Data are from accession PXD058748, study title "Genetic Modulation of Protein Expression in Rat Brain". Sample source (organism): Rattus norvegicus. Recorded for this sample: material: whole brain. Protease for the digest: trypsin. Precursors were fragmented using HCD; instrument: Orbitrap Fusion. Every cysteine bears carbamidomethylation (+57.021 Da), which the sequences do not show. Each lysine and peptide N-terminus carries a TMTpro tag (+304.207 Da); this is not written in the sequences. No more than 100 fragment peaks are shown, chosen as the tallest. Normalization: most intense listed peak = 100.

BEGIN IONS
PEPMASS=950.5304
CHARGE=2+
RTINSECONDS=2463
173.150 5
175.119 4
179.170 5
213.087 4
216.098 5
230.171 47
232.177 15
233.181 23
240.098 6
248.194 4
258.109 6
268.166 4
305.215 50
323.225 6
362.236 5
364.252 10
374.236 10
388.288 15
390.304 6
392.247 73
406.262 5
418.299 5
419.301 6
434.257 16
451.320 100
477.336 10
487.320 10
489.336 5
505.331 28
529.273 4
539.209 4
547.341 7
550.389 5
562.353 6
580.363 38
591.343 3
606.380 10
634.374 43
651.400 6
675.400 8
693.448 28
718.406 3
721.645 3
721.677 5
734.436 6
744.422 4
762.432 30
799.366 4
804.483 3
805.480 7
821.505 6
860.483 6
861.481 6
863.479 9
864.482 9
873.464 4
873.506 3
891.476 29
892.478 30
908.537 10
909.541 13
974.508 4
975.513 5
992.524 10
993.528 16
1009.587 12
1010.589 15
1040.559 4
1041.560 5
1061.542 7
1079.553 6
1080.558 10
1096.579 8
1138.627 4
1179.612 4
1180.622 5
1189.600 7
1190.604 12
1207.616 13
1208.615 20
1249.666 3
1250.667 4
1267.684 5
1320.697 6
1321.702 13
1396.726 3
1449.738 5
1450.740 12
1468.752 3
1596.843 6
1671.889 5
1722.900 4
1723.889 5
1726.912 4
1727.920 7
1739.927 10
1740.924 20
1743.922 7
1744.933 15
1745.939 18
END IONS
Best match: SLEQETSQLEK
How sure: high, 99%
Chemical formula: C69[13C]14H140N16[15N]4O29
Error: +0.9 ppm
Intensity explained: 58%
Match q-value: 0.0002
Protein: Coiled coil domain containing 88A (Ccdc88a, A0ABK0LW68)
Protein's organism: Rattus norvegicus
Measured neutral mass: 1899.046 Da
Peak annotations: internal-SQ = 216.098, internal-EQ-H2O = 240.098, internal-EQ = 258.109, cleaved tag = 305.215, a1 = 364.252, b1 = 392.247, y1 = 451.320, a2 = 477.336, b2-H2O = 487.320, b2 = 505.331, y2-H2O = 562.353, y2 = 580.363, a3 = 606.380, b3 = 634.374, y3 = 693.448, a4 = 734.436, b4-H2O = 744.422, b4 = 762.432, y4-NH3 = 804.483, y4 = 821.505, a5 = 863.479, a5 isotope = 864.482, b5-H2O = 873.464, b5 = 891.476, b5 isotope = 892.478, y5 = 908.537, b6-H2O = 974.508, b6-H2O isotope = 975.513, b6 = 992.524, y6 = 1009.587, y6 isotope = 1010.589, b7-H2O = 1061.542, b7 = 1079.553, y7 = 1138.627, a8 = 1179.612, a8 isotope = 1180.622, b8-H2O = 1189.600, b8 = 1207.616, y8-NH3 = 1249.666, y8-NH3 isotope = 1250.667, b9 = 1320.697, b10 = 1449.738